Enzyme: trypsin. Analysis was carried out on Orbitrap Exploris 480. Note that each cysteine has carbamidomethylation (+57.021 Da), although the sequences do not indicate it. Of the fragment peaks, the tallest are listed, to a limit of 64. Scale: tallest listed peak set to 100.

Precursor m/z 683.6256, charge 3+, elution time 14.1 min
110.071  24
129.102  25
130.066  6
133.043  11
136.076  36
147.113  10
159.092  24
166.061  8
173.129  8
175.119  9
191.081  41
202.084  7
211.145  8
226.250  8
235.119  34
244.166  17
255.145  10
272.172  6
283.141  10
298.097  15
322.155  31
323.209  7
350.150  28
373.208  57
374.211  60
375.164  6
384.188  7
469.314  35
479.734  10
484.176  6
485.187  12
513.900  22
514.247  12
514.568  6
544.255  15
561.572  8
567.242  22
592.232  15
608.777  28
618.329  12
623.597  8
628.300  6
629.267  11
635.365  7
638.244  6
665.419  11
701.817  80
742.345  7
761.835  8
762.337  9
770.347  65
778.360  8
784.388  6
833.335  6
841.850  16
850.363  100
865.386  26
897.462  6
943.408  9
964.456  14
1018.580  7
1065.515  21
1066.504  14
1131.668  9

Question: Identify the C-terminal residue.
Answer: Arginine, i.e. R.

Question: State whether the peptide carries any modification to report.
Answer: Nope.

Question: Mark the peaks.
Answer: imm. H (110.071), imm. C(cam) (133.043), imm. Y (136.076), imm. W (159.092), y1 (175.119), y2-NH3 (255.145), y2 (272.172), int. CH (298.097), a2 (322.155), b2 (350.150), y8++ (479.734), int. WCH (484.176), y12+++ (513.900), y9++ (544.255), y13+++ (567.242), y10++ (608.777), y5-NH3 (628.300), y14+++ (629.267), y11++ (701.817), y6-NH3 (742.345), y12-NH3++ (761.835), y12-NH3++ 13C (762.337), y12++ (770.347), y13-NH3++ (841.850), y13++ (850.363), y14++ (943.408)

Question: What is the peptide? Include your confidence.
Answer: {"YWCHWEEAQNGRCPR": "99%"}
Likely interfering peptide: GGSVTVSCPYNPK/2 at m/z 683.33, with y1 (147.113), b3 (202.084), y2 (244.166), y5 (618.329), y6 (778.360), y7 (865.386), y8 (964.456)